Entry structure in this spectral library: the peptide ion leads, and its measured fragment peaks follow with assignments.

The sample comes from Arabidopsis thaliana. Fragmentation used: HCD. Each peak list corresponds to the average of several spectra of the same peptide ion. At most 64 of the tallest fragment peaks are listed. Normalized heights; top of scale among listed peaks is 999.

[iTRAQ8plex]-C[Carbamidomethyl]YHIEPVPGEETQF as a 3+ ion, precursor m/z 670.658
101.0708   168 (immonium Q)
102.0550   287 (immonium E)
106.6426   129
106.6758   134
106.7076   155
109.4388   143
109.4541   326
109.4704   285
109.4869   236
110.0709   662 (immonium H)
136.0759   267 (immonium Y)
139.0860   160
141.5484   255
141.5748   143
143.0992   136
145.0999   172
149.1171   119
155.0812   417
166.0860   225 (y1)
169.1330   220
171.0477   214
175.1187   183
184.8108   130
184.8588   128
184.8802   334
188.2406   110
195.0758   138
201.1843   340
203.1833   196
213.0854   191
219.1941   195
223.1996   114
225.7430   109
230.1153   179
231.1108   203
251.6440   222
256.1290   128
276.1327   269 (y2-H2O)
277.1185   158 (y2-NH3)
284.1238   501 (int PGE)
305.2149   158 (whole tag)
362.3043   157
362.3655   601
362.4700   160
369.1865   803
369.6815   165
374.2350   140
383.1838   999 (b3(2+))
451.3120   141
465.2346   258 (b1)
503.6468   120
504.2440   508 (b5(2+))
552.7791   319 (b6(2+))
553.2968   140
566.1921   289
567.2084   111
600.3097   165 (a2)
628.2979   581 (b2)
737.3613   367 (a3)
765.3615   810 (b3)
768.1629   112
878.4589   169 (b4)
1007.4796   240 (b5)
1917.4022   130
Assignment confidence: confident

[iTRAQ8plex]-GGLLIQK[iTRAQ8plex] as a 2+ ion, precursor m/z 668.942
109.5950   46
129.1027   56
139.0867   105
140.7236   61
141.0934   217
143.0999   223
145.1084   219
147.1092   115
149.1162   80
157.0969   69
159.1040   105
161.1103   114
163.1109   118
175.1187   137
188.1098   57
188.1527   89
201.1841   999
203.1834   565
205.1902   291
219.1947   360
221.1939   208
304.2253   72
305.2095   161 (whole tag)
314.1557   81
344.1654   83
360.0949   55
360.1921   140
360.2899   173
362.2297   205 (b1)
418.2903   199
419.2530   391 (b2)
420.2333   151
451.3155   245 (y1)
504.3424   361 (a3)
532.3365   704 (b3)
617.4262   107 (a4)
644.4017   50
645.4206   594 (b4)
702.4417   77
758.5019   117 (b5)
886.5686   61 (b6)
1032.6799   84
Assignment confidence: confident

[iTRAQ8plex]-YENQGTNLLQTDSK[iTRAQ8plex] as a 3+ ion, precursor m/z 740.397
101.0704   209 (immonium Q)
109.4746   383
136.0756   124 (immonium Y)
141.0932   210
143.0998   299
145.1085   304
147.1093   240
171.0544   219
201.1838   999
203.1831   520
205.1895   218
219.1945   514
221.1932   373
305.2098   324 (whole tag)
440.2780   269 (a1)
451.3154   342 (y1)
468.2732   988 (b1)
538.3468   628 (y2)
597.3144   756 (b2)
653.3701   241 (y3)
711.3601   614 (b3)
754.4147   383 (y4)
839.4140   374 (b4)
896.4340   249 (b5)
1111.5200   484 (b7)
Assignment confidence: confident